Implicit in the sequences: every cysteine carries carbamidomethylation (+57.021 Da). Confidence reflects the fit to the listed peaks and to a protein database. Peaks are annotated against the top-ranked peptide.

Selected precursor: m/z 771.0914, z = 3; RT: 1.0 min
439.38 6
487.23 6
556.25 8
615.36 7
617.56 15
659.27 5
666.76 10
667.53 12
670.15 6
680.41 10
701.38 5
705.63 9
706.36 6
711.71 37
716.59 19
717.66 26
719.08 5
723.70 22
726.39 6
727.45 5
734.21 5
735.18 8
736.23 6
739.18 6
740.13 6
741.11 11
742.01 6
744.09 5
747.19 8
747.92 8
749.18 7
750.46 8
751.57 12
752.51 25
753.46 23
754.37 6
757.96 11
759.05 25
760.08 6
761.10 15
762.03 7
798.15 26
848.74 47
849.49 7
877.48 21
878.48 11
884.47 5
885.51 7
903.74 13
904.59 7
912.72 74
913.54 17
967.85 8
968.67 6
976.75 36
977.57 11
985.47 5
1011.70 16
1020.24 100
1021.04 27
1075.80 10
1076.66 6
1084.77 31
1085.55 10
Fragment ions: y8 877.48, y11²⁺ 617.56, y13²⁺ 716.59, y14²⁺ 798.15, y15²⁺ 848.74, y16²⁺ 912.72, y18²⁺ 1020.24, y19²⁺ 1084.77, y8 13C 878.48
Best hit: AAESEQTYVVVEKPVIQPVPK (90%)
PTMs: none | Elemental formula: C105H171N25O33 | Precursor mass error: +2.3 ppm | Cleavages seen: 8 of 20 | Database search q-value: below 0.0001 | Neutral mass: 2310.252 Da | Residues whose order the peaks leave open: S4-E5, V11-K13, P14-K21

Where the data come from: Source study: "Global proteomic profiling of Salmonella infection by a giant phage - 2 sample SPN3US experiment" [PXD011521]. Digestion protease: trypsin. The instrument was LTQ Orbitrap Velos. MS2 resolution: low (0.5 m/z tolerance).